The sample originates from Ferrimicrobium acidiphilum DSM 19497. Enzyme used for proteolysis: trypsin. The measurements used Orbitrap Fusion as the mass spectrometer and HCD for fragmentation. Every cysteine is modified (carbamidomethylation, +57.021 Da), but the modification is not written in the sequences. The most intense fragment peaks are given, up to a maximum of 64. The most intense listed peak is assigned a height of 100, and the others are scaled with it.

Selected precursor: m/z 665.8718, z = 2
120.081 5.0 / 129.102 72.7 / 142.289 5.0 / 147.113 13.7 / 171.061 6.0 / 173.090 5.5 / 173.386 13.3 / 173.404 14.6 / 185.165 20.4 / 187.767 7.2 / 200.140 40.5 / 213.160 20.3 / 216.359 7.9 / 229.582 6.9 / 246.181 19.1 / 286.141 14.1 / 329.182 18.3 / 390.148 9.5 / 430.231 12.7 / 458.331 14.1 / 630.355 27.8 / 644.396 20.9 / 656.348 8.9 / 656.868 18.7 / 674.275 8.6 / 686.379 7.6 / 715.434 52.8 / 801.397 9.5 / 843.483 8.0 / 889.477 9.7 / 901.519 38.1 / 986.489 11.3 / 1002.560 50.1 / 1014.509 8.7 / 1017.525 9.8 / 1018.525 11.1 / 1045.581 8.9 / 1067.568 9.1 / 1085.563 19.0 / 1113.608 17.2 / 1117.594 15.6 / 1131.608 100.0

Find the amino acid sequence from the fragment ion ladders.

Neutral precursor mass: 1329.729 Da, from m/z 665.8718 at charge 2+.

Beginning at water plus a proton (19.018), read the y ions from the C-terminus:
y1 147.113: +128.095 = K
y2 246.181: +99.068 = V
y4 458.331: +212.150 = a gap, perhaps L/I + V
y? 644.396: +186.065 = a gap, perhaps W, or A + D, or E + G
y? 715.434: +71.038 = A
y? 901.519: +186.085 = W
y? 1002.560: +101.041 = T
y? 1131.608: +129.048 = E
Going from the last y ion to the whole peptide (MH+): 199.13 = a gap, perhaps A + K

b ladder, read from the N-terminal end, beginning with a proton (1.007):
b2 200.140: +199.133 = a gap, perhaps A + K
b3 329.182: +129.042 = E
b4 430.231: +101.049 = T
b? 986.489: +556.258 = residues left unassigned
b? 1085.563: +99.074 = V
From: last b ion; to: whole peptide (MH+ - H2O); difference: 227.16 = a gap, perhaps K + V

Joining the ladders at b 986.489 and y 458.331: 113.08 = L/I

Putting the steps together: (199.133 Da)ETWA(186.065 Da)LVVK. This is not a full sequence. L stands for leucine or isoleucine, which have the same mass.

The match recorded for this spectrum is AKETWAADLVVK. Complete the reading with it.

199.133: AK, 199.132 by calculation
186.065: AD, 186.064 by calculation
Its calculated mass is 1329.729 Da, and the precursor gives 1329.729.

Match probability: 99%
Ion assignments: 147.113 is y1 | 246.181 is y2 | 458.331 is y4 | 644.396 is y6 | 715.434 is y7 | 901.519 is y8 | 1002.560 is y9 | 1131.608 is y10 | 630.355 is y11 2+ | 200.140 is b2 | 329.182 is b3 | 430.231 is b4 | 986.489 is b9 | 1085.563 is b10 | 129.102 is y1-H2O | 1113.608 is y10-H2O | 656.868 is prec-H2O 2+ | 185.165 is internal LV-CO | 213.160 is internal LV